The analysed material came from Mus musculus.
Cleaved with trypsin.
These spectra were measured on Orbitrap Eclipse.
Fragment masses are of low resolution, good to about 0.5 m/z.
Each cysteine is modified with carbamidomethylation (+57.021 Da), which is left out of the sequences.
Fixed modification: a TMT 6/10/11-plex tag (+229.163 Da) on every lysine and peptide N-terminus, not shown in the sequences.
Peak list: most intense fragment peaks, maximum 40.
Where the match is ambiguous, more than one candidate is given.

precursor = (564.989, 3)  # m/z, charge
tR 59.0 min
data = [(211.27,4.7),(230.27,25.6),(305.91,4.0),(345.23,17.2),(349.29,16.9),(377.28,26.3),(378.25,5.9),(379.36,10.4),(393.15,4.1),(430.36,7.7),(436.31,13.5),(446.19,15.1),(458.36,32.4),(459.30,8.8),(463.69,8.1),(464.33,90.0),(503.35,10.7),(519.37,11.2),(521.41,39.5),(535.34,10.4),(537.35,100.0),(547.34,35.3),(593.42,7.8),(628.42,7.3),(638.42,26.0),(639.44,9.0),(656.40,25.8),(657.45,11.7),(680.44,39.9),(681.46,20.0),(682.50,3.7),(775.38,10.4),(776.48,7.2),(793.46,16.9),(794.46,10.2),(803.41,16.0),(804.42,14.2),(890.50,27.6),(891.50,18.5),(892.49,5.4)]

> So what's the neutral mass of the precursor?
From (m/z − 1.00728) × 3 we get 1691.945 Da.

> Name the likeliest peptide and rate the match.
#1 DIPTFPLSSAFIR	99%

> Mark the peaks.
345.23 [b1], 430.36 [a2], 446.19 [y8++], 458.36 [b2], 459.30 [b2 13C], 519.37 [y9++], 537.35 [b3-H2O], 593.42 [y5], 628.42 [a4], 638.42 [b4-H2O], 639.44 [b4-H2O 13C], 656.40 [b4], 657.45 [b4 13C], 680.44 [y6], 681.46 [y6 13C], 793.46 [y7], 794.46 [y7 13C], 803.41 [b5], 890.50 [y8], 891.50 [y8 13C]

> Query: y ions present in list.
y5, y6, y7, y8 and y9.

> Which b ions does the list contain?
b1, b2, b4 and b5.

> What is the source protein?
Choline transporter-like protein 4 (Slc44a4, Q91VA1), residues 478 to 490.

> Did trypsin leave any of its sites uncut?
No.